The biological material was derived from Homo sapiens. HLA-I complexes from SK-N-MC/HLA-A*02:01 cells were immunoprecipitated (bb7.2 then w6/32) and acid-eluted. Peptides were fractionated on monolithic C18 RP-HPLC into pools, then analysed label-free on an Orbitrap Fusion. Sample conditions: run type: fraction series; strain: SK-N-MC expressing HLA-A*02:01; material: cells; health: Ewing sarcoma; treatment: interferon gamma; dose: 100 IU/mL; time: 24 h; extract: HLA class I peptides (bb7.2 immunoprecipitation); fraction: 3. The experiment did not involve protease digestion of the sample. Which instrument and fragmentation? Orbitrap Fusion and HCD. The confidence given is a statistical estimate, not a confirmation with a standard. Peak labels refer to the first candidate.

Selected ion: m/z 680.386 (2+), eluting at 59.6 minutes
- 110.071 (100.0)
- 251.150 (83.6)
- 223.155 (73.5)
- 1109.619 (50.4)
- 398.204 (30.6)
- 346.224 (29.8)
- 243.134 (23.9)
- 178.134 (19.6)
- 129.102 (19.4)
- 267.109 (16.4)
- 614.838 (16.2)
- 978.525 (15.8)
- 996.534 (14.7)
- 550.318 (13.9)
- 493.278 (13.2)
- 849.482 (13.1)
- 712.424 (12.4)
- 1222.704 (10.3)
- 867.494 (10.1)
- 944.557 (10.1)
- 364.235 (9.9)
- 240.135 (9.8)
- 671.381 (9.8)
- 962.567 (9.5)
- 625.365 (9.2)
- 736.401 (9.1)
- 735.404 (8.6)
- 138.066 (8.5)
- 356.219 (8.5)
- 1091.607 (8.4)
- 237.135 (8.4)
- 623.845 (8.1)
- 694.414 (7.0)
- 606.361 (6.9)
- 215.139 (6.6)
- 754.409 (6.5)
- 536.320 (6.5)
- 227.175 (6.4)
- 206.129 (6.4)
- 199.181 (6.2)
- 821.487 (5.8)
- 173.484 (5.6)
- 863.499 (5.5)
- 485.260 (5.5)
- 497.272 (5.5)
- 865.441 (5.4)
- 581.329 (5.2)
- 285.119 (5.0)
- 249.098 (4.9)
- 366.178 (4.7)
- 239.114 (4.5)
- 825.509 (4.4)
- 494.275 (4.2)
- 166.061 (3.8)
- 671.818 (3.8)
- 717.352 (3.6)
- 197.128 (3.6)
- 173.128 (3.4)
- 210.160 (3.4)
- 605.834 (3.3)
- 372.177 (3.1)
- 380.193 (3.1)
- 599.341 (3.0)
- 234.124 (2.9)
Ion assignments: y3 +HEL at 398.204, y4 +V at 497.272, y5 +K at 625.365, y6 +E at 754.409, y7 +L at 867.494, y8 +E at 996.534, y9 +L at 1109.619, y10 +L at 1222.704, b2 +HL at 251.150, b3 +L at 364.235, b4 +E at 493.278, b5 +L at 606.361, b6 +E at 735.404, b7 +K at 863.499, b8 +V at 962.567, b9^2 +H at 550.318, b10^2 +E at 614.838, y2-H2O at 243.134, y3-H2O at 380.193, y6-H2O at 736.401, y7-H2O at 849.482, y8-H2O at 978.525, y9-H2O at 1091.607, b3-H2O at 346.224, b8-H2O at 944.557, b10-H2O^2 at 605.834, a2 at 223.155, precursor-H2O^2 at 671.381, int. LL-CO at 199.181, int. LL at 227.175, int. VH at 237.135, int. HE-CO at 239.114, int. HE-H2O at 249.098, int. HE at 267.109, int. LLE at 356.219, int. VHE at 366.178, int. ELE at 372.177, int. LELE at 485.260, int. EKVH at 494.275, H immonium at 110.071
Candidate sequences:
#1 HLLELEKVHEL - 0.99
Modified residues: none
Molecular formula: C62H102N16O18
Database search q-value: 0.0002
Neutral mass: 1358.757 Da